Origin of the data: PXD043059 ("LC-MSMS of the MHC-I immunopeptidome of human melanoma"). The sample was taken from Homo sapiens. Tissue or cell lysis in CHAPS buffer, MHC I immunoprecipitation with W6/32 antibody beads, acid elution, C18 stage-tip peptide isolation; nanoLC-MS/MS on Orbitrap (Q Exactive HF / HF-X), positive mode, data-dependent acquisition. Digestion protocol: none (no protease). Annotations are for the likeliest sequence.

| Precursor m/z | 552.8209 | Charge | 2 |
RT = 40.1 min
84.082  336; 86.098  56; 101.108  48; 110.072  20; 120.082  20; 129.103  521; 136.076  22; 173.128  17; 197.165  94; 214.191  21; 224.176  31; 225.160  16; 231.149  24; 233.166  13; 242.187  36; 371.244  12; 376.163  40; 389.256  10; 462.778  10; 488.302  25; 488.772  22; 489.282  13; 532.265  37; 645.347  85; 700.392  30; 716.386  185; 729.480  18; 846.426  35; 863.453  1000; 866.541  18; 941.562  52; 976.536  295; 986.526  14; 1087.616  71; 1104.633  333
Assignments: y3 (376.163); y4 (532.265); y5 (645.347); y6 (716.386); y7 (863.453); y8 (976.536); y8++ (488.772); b2 (242.187); b3 (389.256); b6 (729.480); b7 (866.541); y7-NH3 (846.426); b2-H2O (224.176); b2-NH3 (225.160); b3-H2O (371.244); a1 (101.108); a2 (214.191); p (1104.633); internal-FALR (488.302); imm. K-NH3 (84.082); imm. L/I (86.098); imm. H (110.072); imm. F (120.082); imm. Y (136.076)
ID: KIFALRHGY (confident)
Modifications: none
Elemental formula: C53H81N15O11
Intensity explained: 76%
Bonds covered: 7 of 8
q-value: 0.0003
From protein: Solute carrier family 26 member 6 (SLC26A6, Q9BXS9)
Organism: Homo sapiens
Observed mass: 1103.627 Da
Stretches of unproven order: G8-Y9